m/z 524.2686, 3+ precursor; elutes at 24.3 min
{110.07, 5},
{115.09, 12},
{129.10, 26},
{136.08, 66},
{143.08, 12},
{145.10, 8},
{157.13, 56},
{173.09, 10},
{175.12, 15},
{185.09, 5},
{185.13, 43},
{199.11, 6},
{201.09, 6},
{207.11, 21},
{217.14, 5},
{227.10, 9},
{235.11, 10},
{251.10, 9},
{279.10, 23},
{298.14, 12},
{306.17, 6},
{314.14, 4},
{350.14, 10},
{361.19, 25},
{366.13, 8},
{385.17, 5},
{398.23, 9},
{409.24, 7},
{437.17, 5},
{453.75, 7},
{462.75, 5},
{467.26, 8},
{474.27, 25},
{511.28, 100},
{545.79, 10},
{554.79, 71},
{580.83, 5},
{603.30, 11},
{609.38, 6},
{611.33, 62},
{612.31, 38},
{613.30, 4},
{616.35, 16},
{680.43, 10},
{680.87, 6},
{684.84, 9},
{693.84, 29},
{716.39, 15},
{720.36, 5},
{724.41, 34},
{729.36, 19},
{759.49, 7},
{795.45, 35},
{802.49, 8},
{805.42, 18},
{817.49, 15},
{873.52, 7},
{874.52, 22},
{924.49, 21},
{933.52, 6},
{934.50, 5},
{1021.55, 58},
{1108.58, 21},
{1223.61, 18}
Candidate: IAYDSPEALHLGER
Assignment confidence: 0.99
PTMs: none
Theoretical neutral mass: 1569.7787 Da
Mass error: +3.3 ppm
Share of listed intensity explained: 81%
Cleavages seen: 12 of 13
Protein's organism: Nitratidesulfovibrio vulgaris
What each peak is:
175.12,y1
361.19,y3
474.27,y4
611.33,y5
306.17,y5^2
724.41,y6
795.45,y7
398.23,y7^2
924.49,y8
462.75,y8^2
1021.55,y9
511.28,y9^2
1108.58,y10
554.79,y10^2
1223.61,y11
612.31,y11^2
693.84,y12^2
729.36,y13^2
185.13,b2
453.75,y8-H2O^2
545.79,y10-H2O^2
603.30,y11-H2O^2
684.84,y12-H2O^2
720.36,y13-H2O^2
157.13,a2
173.09,int. EA-CO
185.09,int. SP
199.11,int. PE-CO
201.09,int. EA
207.11,int. AY-CO
227.10,int. PE
235.11,int. AY
251.10,int. YD-CO
279.10,int. YD
298.14,int. PEA
314.14,int. SPE
350.14,int. AYD
366.13,int. YDS
385.17,int. SPEA
437.17,int. AYDS
110.07,Imm-H
136.08,Imm-Y

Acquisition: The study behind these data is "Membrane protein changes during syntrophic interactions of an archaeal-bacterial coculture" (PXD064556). Species in the dataset: Nitratidesulfovibrio vulgaris str. Hildenborough and Methanococcus maripaludis S2. The sample: material: whole cells; medium: CCMA medium, anaerobic, 37 °C; time: stationary phase. The digestion used trypsin. Acquisition details: instrument Orbitrap Exploris 480, fragmentation HCD.